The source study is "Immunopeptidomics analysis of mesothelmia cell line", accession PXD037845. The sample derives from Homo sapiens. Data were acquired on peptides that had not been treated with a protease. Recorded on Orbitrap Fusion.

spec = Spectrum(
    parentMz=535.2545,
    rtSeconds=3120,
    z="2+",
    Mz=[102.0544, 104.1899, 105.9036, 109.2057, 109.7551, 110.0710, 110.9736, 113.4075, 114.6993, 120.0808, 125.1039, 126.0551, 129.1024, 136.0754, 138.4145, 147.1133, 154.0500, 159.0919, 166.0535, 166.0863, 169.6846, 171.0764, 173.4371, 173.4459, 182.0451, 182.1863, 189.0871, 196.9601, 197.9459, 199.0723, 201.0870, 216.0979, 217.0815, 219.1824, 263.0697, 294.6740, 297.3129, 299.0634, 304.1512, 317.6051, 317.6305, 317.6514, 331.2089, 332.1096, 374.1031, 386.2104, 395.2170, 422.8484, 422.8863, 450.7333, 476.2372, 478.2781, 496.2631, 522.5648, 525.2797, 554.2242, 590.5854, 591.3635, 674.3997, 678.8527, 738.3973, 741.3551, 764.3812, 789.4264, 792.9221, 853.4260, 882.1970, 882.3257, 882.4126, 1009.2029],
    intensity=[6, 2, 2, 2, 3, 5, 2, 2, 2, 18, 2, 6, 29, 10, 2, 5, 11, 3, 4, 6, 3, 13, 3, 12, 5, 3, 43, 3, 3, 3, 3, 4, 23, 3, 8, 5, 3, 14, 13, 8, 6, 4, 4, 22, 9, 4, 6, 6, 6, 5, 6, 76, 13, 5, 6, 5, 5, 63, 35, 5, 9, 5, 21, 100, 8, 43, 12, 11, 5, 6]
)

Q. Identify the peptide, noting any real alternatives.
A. SEDM[+15.9949]LGRVF - 99%

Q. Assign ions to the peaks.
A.
imm E: 102.0544
imm F: 120.0808
y1: 166.0863
a2: 189.0871
b2-H2O: 199.0723
b2: 217.0815
b3: 332.1096
y4: 478.2781
y5: 591.3635
y6-CH4SO: 674.3997
y6: 738.3973
b7-CH4SO: 741.3551
y7-CH4SO: 789.4264
y7: 853.4260

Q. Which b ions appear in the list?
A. b2 and b3.

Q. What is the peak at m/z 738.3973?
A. Peak at m/z 738.3973, assigned y6: the last 6 residues (MLGRVF), charge 1+.